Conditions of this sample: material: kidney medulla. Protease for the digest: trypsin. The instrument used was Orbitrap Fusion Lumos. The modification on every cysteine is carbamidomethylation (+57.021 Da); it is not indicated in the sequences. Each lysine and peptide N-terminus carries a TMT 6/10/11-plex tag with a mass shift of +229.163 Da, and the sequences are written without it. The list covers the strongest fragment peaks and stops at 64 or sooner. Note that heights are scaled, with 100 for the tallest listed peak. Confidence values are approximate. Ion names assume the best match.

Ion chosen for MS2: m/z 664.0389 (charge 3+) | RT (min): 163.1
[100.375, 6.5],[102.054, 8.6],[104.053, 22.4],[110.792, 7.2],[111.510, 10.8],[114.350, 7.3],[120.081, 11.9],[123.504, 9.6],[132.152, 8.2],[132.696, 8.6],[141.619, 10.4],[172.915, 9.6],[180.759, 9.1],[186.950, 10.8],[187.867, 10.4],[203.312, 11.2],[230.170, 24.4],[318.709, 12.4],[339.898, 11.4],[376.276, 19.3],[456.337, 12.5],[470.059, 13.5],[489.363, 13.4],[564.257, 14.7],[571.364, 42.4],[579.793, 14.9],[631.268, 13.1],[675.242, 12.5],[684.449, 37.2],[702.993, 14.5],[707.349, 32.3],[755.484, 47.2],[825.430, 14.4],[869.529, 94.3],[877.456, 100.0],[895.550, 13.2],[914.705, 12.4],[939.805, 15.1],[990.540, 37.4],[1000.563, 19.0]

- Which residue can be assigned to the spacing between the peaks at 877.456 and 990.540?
  The residue mass of leucine or isoleucine (L/I) is 113.084, which matches the gap of 113.084.

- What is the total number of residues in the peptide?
  16 residues long.

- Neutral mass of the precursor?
  M = (m/z − 1.00728) × 3 = 1989.095 Da.

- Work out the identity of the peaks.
  707.35 is y6, 877.46 is y8, 990.54 is y9, 456.34 is b2, 571.36 is b3, 684.45 is b4, 755.48 is b5, 869.53 is b6, 1000.56 is b7, 104.05 is imm M, 230.17 is intact tag

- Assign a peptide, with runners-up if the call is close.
  ILDIANMLGLSNTVMR
Match probability: 0.99

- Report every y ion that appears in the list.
  y6, y8 and y9.

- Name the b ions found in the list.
  b2, b3, b4, b5, b6 and b7.